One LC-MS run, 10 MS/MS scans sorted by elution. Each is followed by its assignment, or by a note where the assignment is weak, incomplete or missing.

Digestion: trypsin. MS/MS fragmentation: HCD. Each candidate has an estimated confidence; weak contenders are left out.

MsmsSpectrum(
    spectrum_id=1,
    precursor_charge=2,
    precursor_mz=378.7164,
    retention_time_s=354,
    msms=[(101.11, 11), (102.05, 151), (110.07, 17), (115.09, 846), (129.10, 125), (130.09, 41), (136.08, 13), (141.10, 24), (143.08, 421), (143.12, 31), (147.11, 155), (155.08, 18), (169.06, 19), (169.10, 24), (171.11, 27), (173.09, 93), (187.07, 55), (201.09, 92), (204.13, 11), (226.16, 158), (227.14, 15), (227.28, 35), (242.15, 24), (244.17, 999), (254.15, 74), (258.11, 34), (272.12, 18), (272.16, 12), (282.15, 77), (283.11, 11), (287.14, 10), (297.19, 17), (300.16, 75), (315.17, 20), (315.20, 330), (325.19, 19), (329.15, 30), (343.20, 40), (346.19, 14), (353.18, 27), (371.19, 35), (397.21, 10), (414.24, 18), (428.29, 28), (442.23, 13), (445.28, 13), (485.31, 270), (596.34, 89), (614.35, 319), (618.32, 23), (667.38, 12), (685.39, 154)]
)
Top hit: AAEGIAPK (very strong, 99%)
Elemental formula: C33H57N9O11 | Precursor mass error: +0.7 ppm | Share of listed intensity explained: 94% | Bond coverage: 7 of 7 | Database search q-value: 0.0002
Peak labels:
* 101.11 = imm. K
* 102.05 = imm. E
* 115.09 = a2
* 129.10 = y1-H2O
* 130.09 = y1-NH3
* 141.10 = AP-CO internal
* 143.08 = b2
* 143.12 = GI-CO internal
* 147.11 = y1
* 169.06 = EG-H2O internal
* 169.10 = AP internal
* 171.11 = GI internal
* 173.09 = AE-CO internal
* 187.07 = EG internal
* 201.09 = AE internal
* 226.16 = y2-H2O
* 227.14 = y2-NH3
* 242.15 = GIA internal
* 244.17 = y2
* 258.11 = AEG internal
* 272.12 = b3
* 282.15 = EGI-H2O internal
* 297.19 = y3-H2O
* 300.16 = EGI internal
* 315.20 = y3
* 329.15 = b4
* 343.20 = y7^2
* 371.19 = AEGI internal
* 414.24 = a5
* 428.29 = y4
* 442.23 = b5
* 485.31 = y5
* 596.34 = y6-H2O
* 614.35 = y6
* 667.38 = y7-H2O
* 685.39 = y7

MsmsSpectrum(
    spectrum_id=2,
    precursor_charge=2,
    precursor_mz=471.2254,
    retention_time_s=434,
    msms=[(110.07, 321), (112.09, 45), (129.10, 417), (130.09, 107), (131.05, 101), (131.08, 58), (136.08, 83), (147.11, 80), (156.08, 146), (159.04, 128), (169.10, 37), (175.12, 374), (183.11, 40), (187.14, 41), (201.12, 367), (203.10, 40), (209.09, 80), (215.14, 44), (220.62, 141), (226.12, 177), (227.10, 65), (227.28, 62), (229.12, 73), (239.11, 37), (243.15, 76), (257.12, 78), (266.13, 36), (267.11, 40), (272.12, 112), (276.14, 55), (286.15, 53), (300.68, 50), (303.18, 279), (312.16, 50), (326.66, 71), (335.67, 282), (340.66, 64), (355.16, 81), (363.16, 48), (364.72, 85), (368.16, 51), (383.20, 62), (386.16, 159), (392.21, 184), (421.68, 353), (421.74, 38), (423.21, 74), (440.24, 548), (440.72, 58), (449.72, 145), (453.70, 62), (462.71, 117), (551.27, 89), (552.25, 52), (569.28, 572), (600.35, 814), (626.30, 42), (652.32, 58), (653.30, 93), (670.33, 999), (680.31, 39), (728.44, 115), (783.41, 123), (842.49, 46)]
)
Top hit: (+43.01)-DLTEHQR (strong, 90%)
Elemental formula: C37H60N14O15 | Precursor mass error: -0.0 ppm | Share of listed intensity explained: 54% | Bond coverage: 6 of 6 | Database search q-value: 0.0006
Peak labels:
* 110.07 = imm. H
* 112.09 = imm. R-NH3
* 131.05 = a1
* 159.04 = b1
* 175.12 = y1
* 187.14 = LT-CO internal
* 215.14 = LT internal
* 239.11 = EH-CO internal
* 266.13 = HQ internal
* 267.11 = EH internal
* 272.12 = b2
* 276.14 = y4-H2O^2
* 286.15 = y2-NH3
* 303.18 = y2
* 326.66 = y5-H2O^2
* 335.67 = y5^2
* 355.16 = b3-H2O
* 368.16 = TEH internal
* 383.20 = y6-H2O^2
* 392.21 = y6^2
* 423.21 = y3-NH3
* 440.24 = y3
* 462.71 = prec-NH3^2
* 551.27 = y4-H2O
* 552.25 = y4-NH3
* 569.28 = y4
* 652.32 = y5-H2O
* 653.30 = y5-NH3
* 670.33 = y5
* 783.41 = y6

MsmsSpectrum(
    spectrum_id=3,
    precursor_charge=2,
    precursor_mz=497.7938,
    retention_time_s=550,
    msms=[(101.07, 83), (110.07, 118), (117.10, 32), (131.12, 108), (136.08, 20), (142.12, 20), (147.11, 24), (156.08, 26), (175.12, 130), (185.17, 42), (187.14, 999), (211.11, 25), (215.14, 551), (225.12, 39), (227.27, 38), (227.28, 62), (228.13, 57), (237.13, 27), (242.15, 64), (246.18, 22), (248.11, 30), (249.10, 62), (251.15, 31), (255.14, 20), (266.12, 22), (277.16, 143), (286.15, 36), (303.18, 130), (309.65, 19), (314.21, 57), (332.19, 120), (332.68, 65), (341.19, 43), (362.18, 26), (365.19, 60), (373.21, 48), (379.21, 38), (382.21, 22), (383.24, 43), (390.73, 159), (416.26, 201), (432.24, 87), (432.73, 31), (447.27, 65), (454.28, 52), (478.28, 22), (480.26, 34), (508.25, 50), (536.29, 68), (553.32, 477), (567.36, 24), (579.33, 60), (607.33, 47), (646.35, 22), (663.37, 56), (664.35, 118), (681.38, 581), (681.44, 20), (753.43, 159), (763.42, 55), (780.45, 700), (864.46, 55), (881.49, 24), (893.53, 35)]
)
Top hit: TLVQHIQR (very strong, 99%)
Elemental formula: C43H75N15O12 | Precursor mass error: +1.1 ppm | Share of listed intensity explained: 77% | Bond coverage: 7 of 7 | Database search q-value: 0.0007
Peak labels:
* 101.07 = imm. Q
* 110.07 = imm. H
* 175.12 = y1
* 187.14 = a2
* 215.14 = b2
* 228.13 = VQ internal
* 242.15 = IQ internal
* 251.15 = HI internal
* 266.12 = QH internal
* 277.16 = y4^2
* 286.15 = y2-NH3
* 303.18 = y2
* 314.21 = b3
* 332.68 = y5-NH3^2
* 341.19 = y5^2
* 365.19 = VQH internal
* 379.21 = QHI internal
* 382.21 = y6-NH3^2
* 390.73 = y6^2
* 416.26 = y3
* 447.27 = y7^2
* 478.28 = LVQH internal
* 536.29 = y4-NH3
* 553.32 = y4
* 579.33 = b5
* 664.35 = y5-NH3
* 681.38 = y5
* 763.42 = y6-NH3
* 780.45 = y6
* 893.53 = y7

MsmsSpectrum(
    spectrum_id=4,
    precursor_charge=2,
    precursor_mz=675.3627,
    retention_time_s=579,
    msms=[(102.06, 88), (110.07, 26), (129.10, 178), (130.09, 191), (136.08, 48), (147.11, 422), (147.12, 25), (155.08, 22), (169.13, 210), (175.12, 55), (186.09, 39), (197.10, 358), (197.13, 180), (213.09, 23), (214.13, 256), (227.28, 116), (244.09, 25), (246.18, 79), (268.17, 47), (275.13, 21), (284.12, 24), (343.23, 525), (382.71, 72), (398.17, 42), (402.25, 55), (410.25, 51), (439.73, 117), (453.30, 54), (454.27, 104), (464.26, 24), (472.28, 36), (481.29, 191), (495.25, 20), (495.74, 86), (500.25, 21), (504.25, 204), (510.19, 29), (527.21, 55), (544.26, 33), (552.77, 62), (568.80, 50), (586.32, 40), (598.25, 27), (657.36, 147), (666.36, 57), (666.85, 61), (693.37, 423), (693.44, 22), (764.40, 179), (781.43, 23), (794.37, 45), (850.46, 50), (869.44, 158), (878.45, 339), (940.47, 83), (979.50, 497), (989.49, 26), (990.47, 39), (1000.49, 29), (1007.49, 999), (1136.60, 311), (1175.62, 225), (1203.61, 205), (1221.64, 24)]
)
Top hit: GRPVAPDANEPVK (very strong, 99%)
Elemental formula: C58H96N18O19 | Precursor mass error: +0.7 ppm | Share of listed intensity explained: 93% | Bond coverage: 9 of 12 | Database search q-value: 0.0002
Peak labels:
* 102.06 = imm. E
* 129.10 = y1-H2O
* 130.09 = y1-NH3
* 147.11 = y1
* 169.13 = PV-CO internal
* 186.09 = AN internal
* 197.10 = b2-NH3
* 197.13 = PV internal
* 213.09 = PD internal
* 214.13 = b2
* 244.09 = NE internal
* 246.18 = y2
* 268.17 = PVA internal
* 284.12 = APD internal
* 343.23 = y3
* 382.71 = b8^2
* 398.17 = PDAN internal
* 410.25 = b4
* 439.73 = b9^2
* 453.30 = a5
* 454.27 = y4-H2O
* 464.26 = b5-NH3
* 472.28 = y4
* 481.29 = b5
* 495.25 = b10-H2O^2
* 495.74 = b10-NH3^2
* 504.25 = b10^2
* 527.21 = PDANE internal
* 544.26 = b11-NH3^2
* 552.77 = b11^2
* 568.80 = y11^2
* 586.32 = y5
* 657.36 = y6
* 666.36 = prec-H2O^2
* 666.85 = prec-NH3^2
* 693.37 = b7
* 764.40 = b8
* 850.46 = a9
* 869.44 = y8
* 878.45 = b9
* 940.47 = y9
* 979.50 = a10
* 989.49 = b10-H2O
* 990.47 = b10-NH3
* 1007.49 = b10
* 1136.60 = y11
* 1175.62 = a12
* 1203.61 = b12

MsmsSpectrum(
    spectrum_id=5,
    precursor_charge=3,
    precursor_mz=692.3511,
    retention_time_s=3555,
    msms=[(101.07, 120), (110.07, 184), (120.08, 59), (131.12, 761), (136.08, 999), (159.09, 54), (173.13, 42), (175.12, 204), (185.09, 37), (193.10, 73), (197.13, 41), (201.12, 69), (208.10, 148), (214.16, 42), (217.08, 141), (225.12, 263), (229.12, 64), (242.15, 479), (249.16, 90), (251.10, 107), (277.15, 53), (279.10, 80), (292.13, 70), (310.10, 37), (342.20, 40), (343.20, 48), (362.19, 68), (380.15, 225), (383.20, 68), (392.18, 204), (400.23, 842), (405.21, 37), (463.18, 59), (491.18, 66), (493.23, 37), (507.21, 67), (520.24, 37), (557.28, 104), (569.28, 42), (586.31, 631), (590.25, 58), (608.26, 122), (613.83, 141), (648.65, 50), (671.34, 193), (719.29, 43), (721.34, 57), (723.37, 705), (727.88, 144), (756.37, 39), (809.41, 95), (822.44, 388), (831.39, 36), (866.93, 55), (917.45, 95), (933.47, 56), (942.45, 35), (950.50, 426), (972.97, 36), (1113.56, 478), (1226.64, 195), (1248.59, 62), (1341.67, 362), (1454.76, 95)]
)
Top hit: LQTDYLDLYQVHWPQR (very strong, 99%)
Elemental formula: C96H139N25O27 | Precursor mass error: +2.0 ppm | Share of listed intensity explained: 84% | Bond coverage: 13 of 15 | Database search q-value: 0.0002
Peak labels:
* 101.07 = imm. Q
* 110.07 = imm. H
* 136.08 = imm. Y
* 159.09 = imm. W
* 175.12 = y1
* 201.12 = LD-CO internal
* 214.16 = a2
* 217.08 = TD internal
* 225.12 = b2-NH3
* 229.12 = LD internal
* 242.15 = b2
* 249.16 = YL-CO internal
* 251.10 = DY-CO internal
* 277.15 = YL internal
* 279.10 = DY internal
* 292.13 = YQ internal
* 342.20 = LDL internal
* 343.20 = b3
* 362.19 = y5^2
* 380.15 = TDY internal
* 383.20 = y3-NH3
* 392.18 = DYL internal
* 400.23 = y3
* 405.21 = LYQ internal
* 493.23 = TDYL internal
* 507.21 = DYLD internal
* 520.24 = DLYQ internal
* 557.28 = y8^2
* 569.28 = y4-NH3
* 586.31 = y4
* 613.83 = y9^2
* 671.34 = y10^2
* 723.37 = y5
* 727.88 = y11^2
* 809.41 = y12^2
* 822.44 = y6
* 831.39 = b7-H2O
* 866.93 = y13^2
* 917.45 = y14^2
* 933.47 = y7-NH3
* 942.45 = b15-NH3^2
* 950.50 = y7
* 972.97 = y15-NH3^2
* 1113.56 = y8
* 1226.64 = y9
* 1341.67 = y10
* 1454.76 = y11

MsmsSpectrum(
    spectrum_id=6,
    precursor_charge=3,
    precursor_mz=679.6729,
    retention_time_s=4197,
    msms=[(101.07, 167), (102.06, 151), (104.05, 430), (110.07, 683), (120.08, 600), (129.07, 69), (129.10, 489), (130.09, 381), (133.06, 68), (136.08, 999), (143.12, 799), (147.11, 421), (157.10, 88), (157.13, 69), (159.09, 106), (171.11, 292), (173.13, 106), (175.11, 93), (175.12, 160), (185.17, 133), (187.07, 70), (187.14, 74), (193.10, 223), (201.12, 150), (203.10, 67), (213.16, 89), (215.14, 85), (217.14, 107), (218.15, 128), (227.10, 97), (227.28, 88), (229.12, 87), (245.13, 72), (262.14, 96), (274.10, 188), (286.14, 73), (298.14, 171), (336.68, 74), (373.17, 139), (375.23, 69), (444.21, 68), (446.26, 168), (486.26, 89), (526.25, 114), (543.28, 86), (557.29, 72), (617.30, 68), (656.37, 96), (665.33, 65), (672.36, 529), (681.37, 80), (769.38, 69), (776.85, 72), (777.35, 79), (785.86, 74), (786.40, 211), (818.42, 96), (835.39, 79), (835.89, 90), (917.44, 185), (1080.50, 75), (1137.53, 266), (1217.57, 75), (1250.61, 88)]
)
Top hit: AVSGEVLMLGYMNPEALDK (very strong, 99%)
Elemental formula: C89H145N21O29S2 | Precursor mass error: +0.5 ppm | Share of listed intensity explained: 67% | Bond coverage: 14 of 18 | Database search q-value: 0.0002
Peak labels:
* 102.06 = imm. E
* 104.05 = imm. M
* 129.10 = y1-H2O
* 130.09 = y1-NH3
* 136.08 = imm. Y
* 143.12 = a2
* 147.11 = y1
* 171.11 = b2
* 185.17 = VL-CO internal
* 187.07 = GE internal
* 201.12 = EV-CO internal
* 213.16 = VL internal
* 217.14 = LM-CO internal
* 227.10 = PE internal
* 229.12 = EV internal
* 245.13 = LM internal
* 262.14 = y2
* 274.10 = SGE internal
* 286.14 = GEV internal
* 298.14 = PEA internal
* 336.68 = y6^2
* 373.17 = VSGE internal
* 375.23 = y3
* 444.21 = b5
* 446.26 = y4
* 526.25 = PEALD internal
* 543.28 = b6
* 557.29 = y5-H2O
* 617.30 = y11-NH3^2
* 656.37 = b7
* 672.36 = y6
* 786.40 = y7
* 917.44 = y8
* 1080.50 = y9
* 1137.53 = y10
* 1250.61 = y11

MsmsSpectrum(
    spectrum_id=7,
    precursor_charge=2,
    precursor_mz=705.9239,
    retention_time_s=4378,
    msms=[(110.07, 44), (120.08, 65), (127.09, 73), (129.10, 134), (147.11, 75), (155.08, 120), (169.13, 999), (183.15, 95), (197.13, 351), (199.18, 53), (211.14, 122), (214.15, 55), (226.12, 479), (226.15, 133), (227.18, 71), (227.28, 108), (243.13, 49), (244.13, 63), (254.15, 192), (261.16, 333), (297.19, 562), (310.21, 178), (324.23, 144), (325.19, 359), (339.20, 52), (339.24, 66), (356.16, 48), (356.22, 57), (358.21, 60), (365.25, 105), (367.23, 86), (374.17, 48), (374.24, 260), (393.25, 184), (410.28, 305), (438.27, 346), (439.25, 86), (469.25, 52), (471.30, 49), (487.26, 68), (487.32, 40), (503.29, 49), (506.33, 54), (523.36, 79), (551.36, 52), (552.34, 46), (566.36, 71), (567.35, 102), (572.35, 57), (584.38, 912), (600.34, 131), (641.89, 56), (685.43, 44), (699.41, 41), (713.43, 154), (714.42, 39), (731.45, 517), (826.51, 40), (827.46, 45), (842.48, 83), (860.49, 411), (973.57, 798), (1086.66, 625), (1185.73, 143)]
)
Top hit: AGPVLLEFPLLNK (very strong, 99%)
Elemental formula: C68H111N15O17 | Precursor mass error: +3.5 ppm | Share of listed intensity explained: 87% | Bond coverage: 11 of 12 | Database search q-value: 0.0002
Peak labels:
* 120.08 = imm. F
* 127.09 = GP-CO internal
* 129.10 = y1-H2O
* 147.11 = y1
* 155.08 = GP internal
* 169.13 = PV-CO internal
* 183.15 = PL-CO internal
* 197.13 = PV internal
* 199.18 = LL-CO internal
* 211.14 = PL internal
* 226.12 = b3
* 227.18 = LL internal
* 243.13 = LE internal
* 244.13 = y2-NH3
* 254.15 = GPV internal
* 261.16 = y2
* 297.19 = a4
* 310.21 = PVL internal
* 324.23 = PLL internal
* 325.19 = b4
* 356.16 = EFP-H2O internal
* 356.22 = LLE internal
* 358.21 = FPL internal
* 367.23 = GPVL internal
* 374.17 = EFP internal
* 374.24 = y3
* 410.28 = a5
* 438.27 = b5
* 471.30 = FPLL internal
* 487.26 = LEFP internal
* 487.32 = y4
* 503.29 = LLEF internal
* 523.36 = a6
* 551.36 = b6
* 552.34 = PVLLE internal
* 567.35 = y5-NH3
* 584.38 = y5
* 641.89 = y11^2
* 699.41 = PVLLEF internal
* 714.42 = y6-NH3
* 731.45 = y6
* 827.46 = b8
* 842.48 = y7-H2O
* 860.49 = y7
* 973.57 = y8
* 1086.66 = y9
* 1185.73 = y10

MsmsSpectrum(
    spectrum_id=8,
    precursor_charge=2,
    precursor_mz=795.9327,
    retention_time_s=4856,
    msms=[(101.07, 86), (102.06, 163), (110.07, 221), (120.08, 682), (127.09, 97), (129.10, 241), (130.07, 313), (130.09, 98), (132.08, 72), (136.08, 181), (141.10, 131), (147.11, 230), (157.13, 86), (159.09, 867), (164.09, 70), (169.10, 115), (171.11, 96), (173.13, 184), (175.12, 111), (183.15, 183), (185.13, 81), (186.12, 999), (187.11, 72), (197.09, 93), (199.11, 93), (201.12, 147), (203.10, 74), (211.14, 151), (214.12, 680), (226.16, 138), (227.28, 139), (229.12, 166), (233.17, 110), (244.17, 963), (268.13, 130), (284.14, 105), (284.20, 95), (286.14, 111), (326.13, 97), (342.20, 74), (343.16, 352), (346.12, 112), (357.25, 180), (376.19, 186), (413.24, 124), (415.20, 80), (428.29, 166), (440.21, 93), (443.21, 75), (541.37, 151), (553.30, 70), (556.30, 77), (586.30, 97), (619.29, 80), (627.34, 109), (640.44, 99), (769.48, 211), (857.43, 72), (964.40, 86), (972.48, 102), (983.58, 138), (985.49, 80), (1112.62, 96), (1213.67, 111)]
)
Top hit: FLDLIQEGNIGLMK (very weak, 30%)
Peak labels:
* 101.07 = imm. Q
* 102.06 = imm. E
* 120.08 = imm. F
* 129.10 = y1-H2O
* 130.09 = y1-NH3
* 147.11 = y1
* 233.17 = a2
* 376.19 = b3
* 972.48 = y9-NH3

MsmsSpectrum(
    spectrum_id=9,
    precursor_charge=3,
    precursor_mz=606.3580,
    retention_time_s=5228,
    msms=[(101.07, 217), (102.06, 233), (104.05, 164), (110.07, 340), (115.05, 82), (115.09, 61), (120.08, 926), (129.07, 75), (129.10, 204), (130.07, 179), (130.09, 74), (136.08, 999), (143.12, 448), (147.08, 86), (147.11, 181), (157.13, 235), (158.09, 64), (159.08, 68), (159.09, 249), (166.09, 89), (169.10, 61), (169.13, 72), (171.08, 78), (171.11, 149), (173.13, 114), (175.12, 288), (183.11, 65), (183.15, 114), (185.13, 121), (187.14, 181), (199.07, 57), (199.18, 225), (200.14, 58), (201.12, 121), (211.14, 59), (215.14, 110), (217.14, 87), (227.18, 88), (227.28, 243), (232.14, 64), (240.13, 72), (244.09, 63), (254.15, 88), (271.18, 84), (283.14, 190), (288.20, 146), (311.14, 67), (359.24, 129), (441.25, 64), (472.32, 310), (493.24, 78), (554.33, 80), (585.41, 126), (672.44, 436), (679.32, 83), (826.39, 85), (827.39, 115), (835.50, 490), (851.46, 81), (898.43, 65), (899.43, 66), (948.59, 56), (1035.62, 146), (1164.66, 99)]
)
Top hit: LLGAAGAVESIYSILALR (very strong, 99%)
Elemental formula: C83H141N21O24 | Precursor mass error: +3.5 ppm | Share of listed intensity explained: 39% | Bond coverage: 12 of 17 | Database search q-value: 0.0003
Peak labels:
* 102.06 = imm. E
* 136.08 = imm. Y
* 158.09 = y1-NH3
* 175.12 = y1
* 199.18 = a2
* 227.18 = b2
* 271.18 = y2-NH3
* 288.20 = y2
* 359.24 = y3
* 472.32 = y4
* 554.33 = b7
* 585.41 = y5
* 672.44 = y6
* 835.50 = y7
* 851.46 = b10-H2O
* 948.59 = y8
* 1035.62 = y9
* 1164.66 = y10

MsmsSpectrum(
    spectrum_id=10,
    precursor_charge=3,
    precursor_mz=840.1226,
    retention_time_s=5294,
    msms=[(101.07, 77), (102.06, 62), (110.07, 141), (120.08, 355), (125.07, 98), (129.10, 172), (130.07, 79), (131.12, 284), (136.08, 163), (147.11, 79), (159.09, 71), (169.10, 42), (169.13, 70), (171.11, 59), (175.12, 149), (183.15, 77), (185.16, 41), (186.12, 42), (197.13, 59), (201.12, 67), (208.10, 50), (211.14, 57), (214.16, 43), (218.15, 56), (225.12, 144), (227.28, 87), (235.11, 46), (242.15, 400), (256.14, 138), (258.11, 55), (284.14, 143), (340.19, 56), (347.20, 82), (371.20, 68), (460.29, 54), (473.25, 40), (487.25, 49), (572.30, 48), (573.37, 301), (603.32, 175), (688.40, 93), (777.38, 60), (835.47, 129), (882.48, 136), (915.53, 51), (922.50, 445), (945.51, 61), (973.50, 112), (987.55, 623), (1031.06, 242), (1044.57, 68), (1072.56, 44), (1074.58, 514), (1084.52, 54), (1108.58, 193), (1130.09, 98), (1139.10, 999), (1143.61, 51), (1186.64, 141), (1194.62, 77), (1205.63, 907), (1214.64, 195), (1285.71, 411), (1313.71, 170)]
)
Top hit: no confident match